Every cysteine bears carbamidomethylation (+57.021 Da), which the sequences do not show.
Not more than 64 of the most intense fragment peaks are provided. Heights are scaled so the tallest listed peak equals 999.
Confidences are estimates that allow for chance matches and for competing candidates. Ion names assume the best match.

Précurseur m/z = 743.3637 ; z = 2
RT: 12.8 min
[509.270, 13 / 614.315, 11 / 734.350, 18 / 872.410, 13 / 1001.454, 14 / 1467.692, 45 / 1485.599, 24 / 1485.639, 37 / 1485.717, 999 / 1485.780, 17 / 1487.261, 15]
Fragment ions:
1485.72  precursor
734.35  precursor-H2O++
1001.45  y8
872.41  y7
509.27  y4
614.32  b5
Ranked matches:
1) KENLESFEAQYK (0.90)
Calculated mass: 1484.7147 Da | Neutral mass: 1484.713 Da | Stretches of unproven order: K1-L4, S6-E8, A9-K12

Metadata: Organism: Akkermansia muciniphila ATCC BAA-835. Protein cleavage by trypsin. MS instrument: timsTOF Pro.